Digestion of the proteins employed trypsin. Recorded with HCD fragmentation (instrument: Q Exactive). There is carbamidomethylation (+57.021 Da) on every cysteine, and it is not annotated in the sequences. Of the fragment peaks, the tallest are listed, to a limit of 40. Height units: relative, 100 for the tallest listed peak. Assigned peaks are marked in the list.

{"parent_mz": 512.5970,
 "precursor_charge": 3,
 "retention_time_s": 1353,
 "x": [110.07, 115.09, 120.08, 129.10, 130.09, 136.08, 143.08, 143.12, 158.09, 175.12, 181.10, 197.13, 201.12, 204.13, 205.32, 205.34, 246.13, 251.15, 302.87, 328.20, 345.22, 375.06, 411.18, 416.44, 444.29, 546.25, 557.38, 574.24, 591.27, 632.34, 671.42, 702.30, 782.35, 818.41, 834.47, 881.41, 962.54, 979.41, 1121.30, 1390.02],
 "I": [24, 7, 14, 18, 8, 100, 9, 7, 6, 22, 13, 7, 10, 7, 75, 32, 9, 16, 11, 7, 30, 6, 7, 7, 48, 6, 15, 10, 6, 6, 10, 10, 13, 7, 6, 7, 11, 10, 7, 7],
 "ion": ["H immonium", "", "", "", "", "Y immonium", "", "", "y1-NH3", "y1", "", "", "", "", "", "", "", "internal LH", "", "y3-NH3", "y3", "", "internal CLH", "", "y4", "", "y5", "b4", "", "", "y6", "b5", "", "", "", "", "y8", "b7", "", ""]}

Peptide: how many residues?
It contains 12 residues.

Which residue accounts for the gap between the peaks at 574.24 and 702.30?
The interval measures 128.06 and matches glutamine (Q), residue mass 128.06.

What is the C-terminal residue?
R, arginine.

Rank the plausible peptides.
1. YCLHQYNIVGLR (confidence 99%)

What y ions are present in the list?
y1, y3, y4, y5, y6 and y8.

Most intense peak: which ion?
m/z 136.08: Y immonium, the immonium ion of tyrosine.